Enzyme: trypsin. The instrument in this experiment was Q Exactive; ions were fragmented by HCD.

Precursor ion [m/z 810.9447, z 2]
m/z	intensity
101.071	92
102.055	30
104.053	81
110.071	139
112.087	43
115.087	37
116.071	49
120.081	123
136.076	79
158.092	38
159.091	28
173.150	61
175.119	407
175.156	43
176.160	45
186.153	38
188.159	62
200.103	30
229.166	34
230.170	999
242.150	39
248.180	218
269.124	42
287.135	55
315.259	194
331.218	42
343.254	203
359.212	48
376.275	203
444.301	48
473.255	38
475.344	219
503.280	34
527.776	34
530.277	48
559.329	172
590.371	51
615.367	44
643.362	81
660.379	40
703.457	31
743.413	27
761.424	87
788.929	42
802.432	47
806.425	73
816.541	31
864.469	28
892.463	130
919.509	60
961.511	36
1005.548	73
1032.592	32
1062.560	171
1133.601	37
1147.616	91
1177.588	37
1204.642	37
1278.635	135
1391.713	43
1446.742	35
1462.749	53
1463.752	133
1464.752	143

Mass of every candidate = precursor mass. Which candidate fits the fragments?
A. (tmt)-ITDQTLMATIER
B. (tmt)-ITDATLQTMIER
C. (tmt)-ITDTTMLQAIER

The answer is C. The number of matched b and y ions is 8 for A, 8 for B and 14 for C.

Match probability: 0.99
Assigned peaks: 230.17 -> cleaved tag | 175.12 -> y1 | 343.25 -> b1 | 315.26 -> a1 | 559.33 -> b3 | 1062.56 -> y9 | 1278.64 -> y11 | 892.46 -> b6 | 101.07 -> immonium Q | 761.42 -> b5 | 104.05 -> immonium M | 1005.55 -> b7 | 287.14 -> y2-NH3 | 444.30 -> b2 | 802.43 -> precursor-NH3 2+ | 112.09 -> immonium R-NH3 | 660.38 -> b4 | 158.09 -> y1-NH3 | 1177.59 -> y10 | 1204.64 -> b9 | 1133.60 -> b8 | 961.51 -> y8 | 102.06 -> immonium E | 864.47 -> a6 | 743.41 -> b5-H2O
Likely co-fragmented peptide: (tmt)-ENGLYLIDVK(tmt), 2+, precursor 811.48. Ions: 376.28 -> y1 | 473.26 -> b2 | 475.34 -> y2 | 530.28 -> b3 | 590.37 -> y3 | 643.36 -> b4 | 703.46 -> y4 | 806.43 -> b5 | 816.54 -> y5 | 919.51 -> b6 | 1032.59 -> b7 | 1147.62 -> b8